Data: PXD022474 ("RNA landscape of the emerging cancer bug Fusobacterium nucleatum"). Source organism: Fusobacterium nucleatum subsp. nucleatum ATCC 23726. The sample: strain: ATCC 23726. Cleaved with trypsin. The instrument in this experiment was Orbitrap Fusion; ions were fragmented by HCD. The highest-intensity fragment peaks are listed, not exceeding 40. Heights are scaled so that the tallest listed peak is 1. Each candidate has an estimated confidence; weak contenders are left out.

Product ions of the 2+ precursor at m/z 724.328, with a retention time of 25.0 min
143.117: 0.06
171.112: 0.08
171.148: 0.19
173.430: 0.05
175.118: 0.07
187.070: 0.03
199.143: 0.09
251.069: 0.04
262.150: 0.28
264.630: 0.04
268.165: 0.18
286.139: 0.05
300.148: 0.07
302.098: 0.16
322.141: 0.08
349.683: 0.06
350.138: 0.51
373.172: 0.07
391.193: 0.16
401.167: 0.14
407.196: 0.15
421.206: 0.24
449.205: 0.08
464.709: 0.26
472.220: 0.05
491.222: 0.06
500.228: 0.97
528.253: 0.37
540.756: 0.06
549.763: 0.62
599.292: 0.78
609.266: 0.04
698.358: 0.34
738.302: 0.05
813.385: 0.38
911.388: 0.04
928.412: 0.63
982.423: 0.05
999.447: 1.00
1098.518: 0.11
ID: VC(+47.98)VVADDVAHESR
Reliability: good, 85%
Competing matches: something else [speculative, 15%]
Modified residues: trioxidation on C2; Calculated mass: 1446.6409 Da; Matched intensity: 91%; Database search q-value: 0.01; Taxon: Fusobacterium nucleatum; Stretches of unproven order: V1-C2
Interpreted peaks: {"y(9)": 999.447, "y(9)++": 500.228, "y(5)": 599.292, "y(8)": 928.412, "y(10)++": 549.763, "b(3)": 350.138, "y(7)": 813.385, "y(4)": 528.253, "y(6)": 698.358, "y(2)": 262.150, "y(8)++": 464.709, "int(VV-CO)": 171.148, "y(3)": 391.193, "int(ADD)": 302.098, "y(7)++": 407.196, "int(VADD)": 401.167, "y(10)": 1098.518, "int(VV)": 199.143, "a(3)": 322.141, "b(4)": 449.205, "int(VA)": 171.112, "y(1)": 175.118, "y(6)++": 349.683, "y(10)-H2O++": 540.756, "y(9)-H2O++": 491.222, "int(VA-CO)": 143.117, "y(9)-NH3": 982.423, "int(VAD)": 286.139, "y(8)-NH3": 911.388, "b(2)": 251.069, "int(AD)": 187.070}